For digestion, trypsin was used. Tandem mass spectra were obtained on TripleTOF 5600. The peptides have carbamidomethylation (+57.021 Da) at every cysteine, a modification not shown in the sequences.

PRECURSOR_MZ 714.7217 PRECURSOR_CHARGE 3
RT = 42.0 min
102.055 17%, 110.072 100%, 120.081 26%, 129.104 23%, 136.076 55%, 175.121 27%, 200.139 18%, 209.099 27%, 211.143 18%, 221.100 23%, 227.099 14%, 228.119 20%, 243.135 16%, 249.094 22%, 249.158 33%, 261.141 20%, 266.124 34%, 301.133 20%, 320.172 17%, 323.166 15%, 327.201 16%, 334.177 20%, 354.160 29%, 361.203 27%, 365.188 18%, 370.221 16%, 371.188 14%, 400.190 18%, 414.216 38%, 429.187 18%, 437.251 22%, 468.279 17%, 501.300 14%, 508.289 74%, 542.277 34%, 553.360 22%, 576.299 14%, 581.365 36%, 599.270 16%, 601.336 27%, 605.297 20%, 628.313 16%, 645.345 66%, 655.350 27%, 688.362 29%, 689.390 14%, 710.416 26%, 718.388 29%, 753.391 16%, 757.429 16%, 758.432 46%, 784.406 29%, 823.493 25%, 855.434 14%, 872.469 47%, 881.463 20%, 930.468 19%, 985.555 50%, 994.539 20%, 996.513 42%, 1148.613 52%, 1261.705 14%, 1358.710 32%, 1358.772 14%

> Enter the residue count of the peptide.
Peptide length = 17 residues.

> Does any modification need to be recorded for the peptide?
No modification to report.

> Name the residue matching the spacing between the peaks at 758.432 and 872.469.
The residue matching the gap of 114.037 is asparagine (N), residue mass 114.043.

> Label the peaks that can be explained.
175.121 is y1; 437.251 is y3; 508.289 is y4; 645.345 is y5; 758.432 is y6; 872.469 is y7; 985.555 is y8; 1148.613 is y9; 1261.705 is y10; 1358.772 is y11; 414.216 is b3; 542.277 is b4; 655.350 is b5; 784.406 is b6; 881.463 is b7; 994.539 is b8; 628.313 is y5-NH3; 855.434 is y7-NH3; 249.158 is a2; 211.143 is internal PL; 243.135 is internal LE; 266.124 is internal HQ; 301.133 is internal YH; 334.177 is internal AYV; 429.187 is internal YHQ; 601.336 is internal PLYLN; 102.055 is Imm-E; 110.072 is Imm-H; 136.076 is Imm-Y

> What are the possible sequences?
IYHQLEPLYLNLHAYVR
Confidence: very high
Not ruled out: n/a

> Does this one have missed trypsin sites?
Missed cleavages: none.

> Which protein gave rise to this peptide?
Angiotensin-converting enzyme (ACE, P12822), residues 248 to 264.

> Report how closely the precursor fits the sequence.
That is an error of +0.5 ppm, since the calculated m/z is 714.7213.